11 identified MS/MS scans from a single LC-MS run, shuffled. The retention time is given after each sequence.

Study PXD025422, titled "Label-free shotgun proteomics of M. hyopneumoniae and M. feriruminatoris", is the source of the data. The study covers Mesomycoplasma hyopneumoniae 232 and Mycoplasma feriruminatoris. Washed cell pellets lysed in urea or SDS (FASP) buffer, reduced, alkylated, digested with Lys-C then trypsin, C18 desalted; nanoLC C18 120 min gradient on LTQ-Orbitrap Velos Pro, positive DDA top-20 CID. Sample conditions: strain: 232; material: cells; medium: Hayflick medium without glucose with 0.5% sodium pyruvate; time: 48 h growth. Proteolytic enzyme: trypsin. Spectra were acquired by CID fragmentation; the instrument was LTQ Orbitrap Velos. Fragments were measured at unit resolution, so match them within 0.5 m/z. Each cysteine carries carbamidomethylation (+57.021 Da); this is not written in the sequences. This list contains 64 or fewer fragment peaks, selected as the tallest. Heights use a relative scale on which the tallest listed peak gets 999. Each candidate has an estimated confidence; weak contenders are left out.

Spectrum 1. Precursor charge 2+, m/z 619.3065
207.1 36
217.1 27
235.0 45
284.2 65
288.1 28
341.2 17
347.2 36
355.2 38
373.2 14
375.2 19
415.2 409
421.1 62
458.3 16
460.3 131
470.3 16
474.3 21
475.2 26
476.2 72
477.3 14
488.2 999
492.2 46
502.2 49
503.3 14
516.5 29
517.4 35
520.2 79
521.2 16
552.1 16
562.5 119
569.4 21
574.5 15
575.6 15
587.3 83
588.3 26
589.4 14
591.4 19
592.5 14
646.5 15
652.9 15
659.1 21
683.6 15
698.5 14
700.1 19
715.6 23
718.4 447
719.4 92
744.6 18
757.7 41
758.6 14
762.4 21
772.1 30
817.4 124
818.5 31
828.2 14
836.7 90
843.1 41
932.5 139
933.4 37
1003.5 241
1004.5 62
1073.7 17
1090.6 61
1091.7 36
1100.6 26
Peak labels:
347.2  y3+ +AEK
476.2  y4+ +E
718.4  y6+ +LE
817.4  y7+ +V
932.5  y8+ +D
1003.5  y9+ +A
1090.6  y10+ +S
235.0  b2+ +FS
421.1  b4+ +AD
520.2  b5+ +V
762.4  b7+ +LE
587.3  y5-H2O+
217.1  b2-H2O+
288.1  b3-H2O+
207.1  a2+
477.3  y4+ 13C
521.2  b5+ 13C
719.4  y6+ 13C
818.5  y7+ 13C
933.4  y8+ 13C
1004.5  y9+ 13C
1091.7  y10+ 13C
Best match: FSADVLEEAEK (0.90)
RT (min): 65.8

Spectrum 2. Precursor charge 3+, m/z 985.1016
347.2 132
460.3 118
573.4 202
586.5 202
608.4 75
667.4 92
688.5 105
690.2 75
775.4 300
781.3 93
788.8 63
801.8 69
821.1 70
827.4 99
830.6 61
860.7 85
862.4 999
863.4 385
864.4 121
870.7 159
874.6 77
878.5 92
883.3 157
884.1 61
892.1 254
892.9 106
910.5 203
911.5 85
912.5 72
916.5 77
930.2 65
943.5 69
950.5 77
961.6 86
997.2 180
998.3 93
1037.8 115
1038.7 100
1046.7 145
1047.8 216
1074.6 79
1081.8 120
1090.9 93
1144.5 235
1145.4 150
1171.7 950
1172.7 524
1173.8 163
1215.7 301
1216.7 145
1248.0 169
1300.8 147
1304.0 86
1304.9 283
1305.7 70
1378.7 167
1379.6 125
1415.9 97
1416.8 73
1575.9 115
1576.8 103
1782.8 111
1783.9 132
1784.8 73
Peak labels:
347.2  y3+ +GDR
460.3  y4+ +I
573.4  y5+ +I
688.5  y6+ +D
775.4  y7+ +S
862.4  y8+ +S
961.6  y9+ +V
1074.6  y10+ +I
1171.7  y11+ +P
586.5  y11++
1300.8  y12+ +E
1415.9  y13+ +D
1575.9  y14+ +C
788.8  y14++
667.4  b5+
781.3  b6+ +N
910.5  b7+ +E
1144.5  b9+ +SF
1215.7  b10+ +A
608.4  b10++
1378.7  b11+ +Y
690.2  b11++
827.4  b13++ +CD
1782.8  b14+ +E
892.1  b14++
997.2  b16++ +PI
1046.7  b17++ +V
1248.0  b21++
1304.0  b22++ +I
943.5  y9-H2O+
863.4  y8+ 13C
911.5  b7+ 13C
1145.4  b9+ 13C
1172.7  y11+ 13C
1216.7  b10+ 13C
1379.6  b11+ 13C
1416.8  y13+ 13C
1576.8  y14+ 13C
1783.9  b14+ 13C
Best match: M[+15.9949]REYANESFAYCDEPIVSSDIIGDR (0.99)
RT (min): 78.9

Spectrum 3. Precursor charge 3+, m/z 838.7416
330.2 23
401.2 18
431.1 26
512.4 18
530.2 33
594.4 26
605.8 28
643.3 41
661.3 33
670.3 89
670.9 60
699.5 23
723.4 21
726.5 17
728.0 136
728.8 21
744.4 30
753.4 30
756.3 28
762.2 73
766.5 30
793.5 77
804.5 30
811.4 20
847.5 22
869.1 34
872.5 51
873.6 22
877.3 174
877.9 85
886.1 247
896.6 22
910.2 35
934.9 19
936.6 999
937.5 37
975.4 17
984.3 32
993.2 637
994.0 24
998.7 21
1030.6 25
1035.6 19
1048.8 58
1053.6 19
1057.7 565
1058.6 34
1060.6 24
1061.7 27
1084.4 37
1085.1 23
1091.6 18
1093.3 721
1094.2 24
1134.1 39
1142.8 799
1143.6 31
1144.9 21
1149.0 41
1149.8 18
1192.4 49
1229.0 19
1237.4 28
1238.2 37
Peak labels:
670.3  y11++
728.0  y12++ +D
793.5  y13++ +M
886.1  y15++ +QG
936.6  y16++ +T
993.2  y17++ +I
1057.7  y18++ +E
1093.3  y19++ +A
1142.8  y20++ +V
330.2  b3+ +MVV
530.2  b5+ +AE
643.3  b6+ +I
744.4  b7+ +T
872.5  b8+ +Q
1060.6  b10+ +GM
753.4  y7-NH3+
1030.6  y9-NH3+
877.3  y15-H2O++ or y15-NH3++
873.6  b8+ 13C
Best match: MVVAEITQGMDEYNYSGPVVRR (0.99)
RT (min): 79.2

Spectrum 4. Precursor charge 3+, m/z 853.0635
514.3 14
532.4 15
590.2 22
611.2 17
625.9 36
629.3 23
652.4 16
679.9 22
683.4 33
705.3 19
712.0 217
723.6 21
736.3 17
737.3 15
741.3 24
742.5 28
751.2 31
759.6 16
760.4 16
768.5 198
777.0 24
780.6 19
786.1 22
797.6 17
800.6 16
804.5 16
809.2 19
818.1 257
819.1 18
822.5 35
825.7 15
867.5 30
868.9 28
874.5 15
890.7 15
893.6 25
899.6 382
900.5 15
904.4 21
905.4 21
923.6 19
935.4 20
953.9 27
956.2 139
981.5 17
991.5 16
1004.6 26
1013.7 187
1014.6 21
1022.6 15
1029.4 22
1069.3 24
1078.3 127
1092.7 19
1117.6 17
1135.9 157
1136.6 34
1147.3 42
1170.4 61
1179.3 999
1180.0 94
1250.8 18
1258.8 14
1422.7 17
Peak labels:
590.2  y5+
625.9  y11++
683.4  y12++ +D
712.0  y13++ +G
768.5  y14++ +I
818.1  y15++ +V
899.6  y16++ +Y
956.2  y17++ +L
1013.7  y18++ +D
1078.3  y19++ +E
1135.9  y20++ +D
1179.3  y21++ +S
629.3  b6-H2O+
742.5  b7-H2O+
905.4  b8-H2O+
Best match: SLSDEDLYVIGDSAAM[+15.9949]FHNVTEK (0.99)
RT (min): 85.6

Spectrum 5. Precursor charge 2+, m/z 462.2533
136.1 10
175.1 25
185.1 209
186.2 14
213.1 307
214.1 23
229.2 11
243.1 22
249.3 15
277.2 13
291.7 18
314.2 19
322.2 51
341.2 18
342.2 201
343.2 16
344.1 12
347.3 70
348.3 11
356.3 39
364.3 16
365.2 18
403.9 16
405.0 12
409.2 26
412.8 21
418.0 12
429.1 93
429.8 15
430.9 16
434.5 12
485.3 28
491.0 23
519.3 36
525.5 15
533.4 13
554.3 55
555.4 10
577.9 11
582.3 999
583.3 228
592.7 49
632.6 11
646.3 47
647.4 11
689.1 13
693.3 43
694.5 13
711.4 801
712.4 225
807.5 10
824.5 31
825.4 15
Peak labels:
175.1  y1+ +R
322.2  y2+ +F
485.3  y3+ +Y
582.3  y4+ +P
711.4  y5+ +E
356.3  y5++
824.5  y6+ +L
412.8  y6++
213.1  b2+ +VL
342.2  b3+ +E
693.3  y5-H2O+
347.3  y5-H2O++
185.1  a2+
583.3  y4+ 13C
694.5  y5-H2O+ 13C
712.4  y5+ 13C
825.4  y6+ 13C
Best match: VLEPYFR (0.99)
RT (min): 62.3

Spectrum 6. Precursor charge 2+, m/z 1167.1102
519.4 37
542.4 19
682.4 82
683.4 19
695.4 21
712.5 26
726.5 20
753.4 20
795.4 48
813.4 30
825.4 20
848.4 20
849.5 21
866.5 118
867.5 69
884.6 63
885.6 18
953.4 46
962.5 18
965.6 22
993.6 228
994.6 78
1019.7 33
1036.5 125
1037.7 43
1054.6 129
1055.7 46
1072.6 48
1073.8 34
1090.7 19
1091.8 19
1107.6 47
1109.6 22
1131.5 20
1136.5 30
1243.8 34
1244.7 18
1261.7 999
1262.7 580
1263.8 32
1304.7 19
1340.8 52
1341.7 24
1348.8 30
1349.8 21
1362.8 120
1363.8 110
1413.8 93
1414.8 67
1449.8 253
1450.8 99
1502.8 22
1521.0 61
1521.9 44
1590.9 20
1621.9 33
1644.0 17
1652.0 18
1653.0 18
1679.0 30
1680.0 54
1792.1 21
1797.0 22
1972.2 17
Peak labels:
519.4  y5+
682.4  y6+ +Y
993.6  y9+ +PTL
1107.6  y10+ +N
1261.7  y12+ +PG
1362.8  y13+ +T
1449.8  y14+ +S
1621.9  y16+ +TA
1679.0  y17+ +G
1792.1  y18+ +L
542.4  b5+
712.5  b7+ +LG
813.4  b8+ +T
884.6  b9+ +A
1072.6  b11+ +ST
1340.8  b14+ +PGN
1652.0  b17+ +PTL
1090.7  y10-NH3+
1243.8  y12-H2O+
1502.8  y15-H2O+
695.4  b7-NH3+
866.5  b9-H2O+
953.4  b10-H2O+
1054.6  b11-H2O+
1797.0  b18-H2O+
683.4  y6+ 13C
885.6  b9+ 13C
994.6  y9+ 13C
1055.7  b11-H2O+ 13C
1073.8  b11+ 13C
1262.7  y12+ 13C
1341.7  b14+ 13C
1363.8  y13+ 13C
1450.8  y14+ 13C
1653.0  b17+ 13C
Best match: GIIEELGTASTPGNPTLYGVTSR (0.90)
RT (min): 86.1

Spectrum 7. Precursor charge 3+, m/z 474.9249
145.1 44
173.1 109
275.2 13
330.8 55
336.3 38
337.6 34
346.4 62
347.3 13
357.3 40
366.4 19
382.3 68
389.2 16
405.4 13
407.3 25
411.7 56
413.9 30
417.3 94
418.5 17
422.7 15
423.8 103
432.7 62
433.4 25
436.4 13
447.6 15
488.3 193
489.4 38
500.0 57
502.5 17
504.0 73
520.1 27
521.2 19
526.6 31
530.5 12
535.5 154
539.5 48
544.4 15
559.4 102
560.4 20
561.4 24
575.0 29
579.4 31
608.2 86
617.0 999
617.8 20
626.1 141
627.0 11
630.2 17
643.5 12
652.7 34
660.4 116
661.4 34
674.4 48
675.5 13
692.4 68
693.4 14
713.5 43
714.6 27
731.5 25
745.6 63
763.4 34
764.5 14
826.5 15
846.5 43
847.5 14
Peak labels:
346.4  y3+ +AQK
417.3  y4+ +A
488.3  y5+ +A
559.4  y6+ +A
660.4  y7+ +T
330.8  y7++
731.5  y8+ +A
626.1  y13++
173.1  b2+ +TA
336.3  b3+ +Y
407.3  b4+ +A
579.4  b6+ +AT
692.4  b7+ +L
763.4  b8+ +A
382.3  b8++
504.0  b11++ +TAA
539.5  b12++ +A
575.0  b13++ +A
535.5  y12-H2O++
617.0  y13-H2O++
561.4  b6-H2O+
674.4  b7-H2O+
846.5  b9-H2O+
423.8  b9-H2O++
145.1  a2+
418.5  y4+ 13C
489.4  y5+ 13C
560.4  y6+ 13C
675.5  b7-H2O+ 13C
693.4  b7+ 13C
764.5  b8+ 13C
847.5  b9-H2O+ 13C
Best match: TAYAATLATAAAAQK (0.99)
RT (min): 57.8

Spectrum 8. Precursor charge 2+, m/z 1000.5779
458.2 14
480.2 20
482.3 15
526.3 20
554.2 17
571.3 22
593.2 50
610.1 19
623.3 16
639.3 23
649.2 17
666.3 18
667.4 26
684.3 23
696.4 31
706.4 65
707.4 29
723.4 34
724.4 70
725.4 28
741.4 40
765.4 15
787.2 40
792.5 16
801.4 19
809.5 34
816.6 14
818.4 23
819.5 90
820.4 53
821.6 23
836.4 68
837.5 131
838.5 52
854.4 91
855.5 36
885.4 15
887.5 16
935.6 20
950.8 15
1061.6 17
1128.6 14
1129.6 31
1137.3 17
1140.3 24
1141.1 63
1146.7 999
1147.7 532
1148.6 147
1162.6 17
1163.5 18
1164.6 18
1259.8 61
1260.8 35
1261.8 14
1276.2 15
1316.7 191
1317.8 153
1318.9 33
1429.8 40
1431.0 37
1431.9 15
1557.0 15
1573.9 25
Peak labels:
935.6  y8+
1146.7  y10+ +PN
1259.8  y11+ +L
1316.7  y12+ +G
1429.8  y13+ +L
571.3  b5+
684.3  b6+ +L
741.4  b7+ +G
854.4  b8+ +L
1129.6  y10-NH3+
667.4  b6-NH3+
723.4  b7-H2O+
724.4  b7-NH3+
836.4  b8-H2O+
837.5  b8-NH3+
725.4  b7-NH3+ 13C
838.5  b8-NH3+ 13C
855.5  b8+ 13C
1147.7  y10+ 13C
1260.8  y11+ 13C
1317.8  y12+ 13C
1431.0  y13+ 13C
Best match: LLTNELGLPNNYTIIALK (0.99)
RT (min): 98.4

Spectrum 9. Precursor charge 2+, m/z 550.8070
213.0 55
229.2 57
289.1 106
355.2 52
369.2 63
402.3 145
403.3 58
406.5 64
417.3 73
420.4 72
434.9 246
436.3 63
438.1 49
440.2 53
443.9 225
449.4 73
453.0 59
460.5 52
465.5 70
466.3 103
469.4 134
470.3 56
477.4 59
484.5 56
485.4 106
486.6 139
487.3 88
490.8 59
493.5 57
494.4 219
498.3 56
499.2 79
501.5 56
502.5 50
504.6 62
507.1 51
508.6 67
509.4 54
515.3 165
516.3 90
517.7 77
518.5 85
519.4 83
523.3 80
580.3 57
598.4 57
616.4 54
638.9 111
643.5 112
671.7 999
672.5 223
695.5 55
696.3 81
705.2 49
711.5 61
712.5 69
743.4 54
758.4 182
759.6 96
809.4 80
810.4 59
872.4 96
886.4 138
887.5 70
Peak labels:
289.1  y2+ +NR
402.3  y3+ +L
515.3  y4+ +L
643.5  y5+ +Q
758.4  y6+ +D
886.4  y7+ +Q
443.9  y7++
494.4  y8++ +T
498.3  y4-NH3+
434.9  y7-H2O++
485.4  y8-H2O++
440.2  b4-H2O+
759.6  y6+ 13C
887.5  y7+ 13C
Best match: LTQDQLLNR (0.99)
RT (min): 47.0

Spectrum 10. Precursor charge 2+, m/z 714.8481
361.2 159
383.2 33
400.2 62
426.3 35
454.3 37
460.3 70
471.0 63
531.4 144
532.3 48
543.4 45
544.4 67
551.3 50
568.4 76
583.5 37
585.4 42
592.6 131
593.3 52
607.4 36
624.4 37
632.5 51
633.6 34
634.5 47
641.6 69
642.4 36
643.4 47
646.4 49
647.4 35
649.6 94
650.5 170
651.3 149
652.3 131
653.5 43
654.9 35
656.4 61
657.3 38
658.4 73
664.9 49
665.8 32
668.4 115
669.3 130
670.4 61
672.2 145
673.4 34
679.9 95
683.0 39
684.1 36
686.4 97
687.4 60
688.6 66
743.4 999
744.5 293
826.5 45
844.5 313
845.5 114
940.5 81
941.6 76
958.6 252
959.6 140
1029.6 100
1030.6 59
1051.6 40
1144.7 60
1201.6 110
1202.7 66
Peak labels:
361.2  y2+ +WR
460.3  y3+ +V
531.4  y4+ +A
646.4  y5+ +D
743.4  y6+ +P
844.5  y7+ +T
958.6  y8+ +N
1029.6  y9+ +A
1144.7  y10+ +D
1201.6  y11+ +G
400.2  b4+
585.4  b6+ +AN
686.4  b7+ +T
826.5  y7-H2O+
940.5  y8-H2O+
592.6  y11-H2O++
383.2  b4-NH3+
454.3  b5-NH3+
568.4  b6-NH3+
668.4  b7-H2O+
669.3  b7-NH3+
1051.6  b11-NH3+
532.3  y4+ 13C
670.4  b7-NH3+ 13C
744.5  y6+ 13C
845.5  y7+ 13C
959.6  y8+ 13C
1030.6  y9+ 13C
1202.7  y11+ 13C
Best match: LNGDANTPDAVWR (0.99)
RT (min): 56.3

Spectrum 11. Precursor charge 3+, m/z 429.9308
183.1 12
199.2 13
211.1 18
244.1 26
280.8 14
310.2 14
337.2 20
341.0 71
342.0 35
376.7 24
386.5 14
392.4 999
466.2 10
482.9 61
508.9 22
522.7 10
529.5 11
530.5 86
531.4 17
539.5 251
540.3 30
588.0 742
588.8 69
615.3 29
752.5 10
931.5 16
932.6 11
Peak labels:
244.1  y2+ +PK
615.3  y7+
752.5  y8+ +H
376.7  y8++
482.9  y10++ +VL
539.5  y11++ +L
588.0  y12++ +P
392.4  y12+++
337.2  b6++
931.5  b10+
540.3  y6-H2O+
530.5  y11-H2O++
932.6  b10+ 13C
Best match: IPLVLHGGSGIPK (0.99)
RT (min): 58.1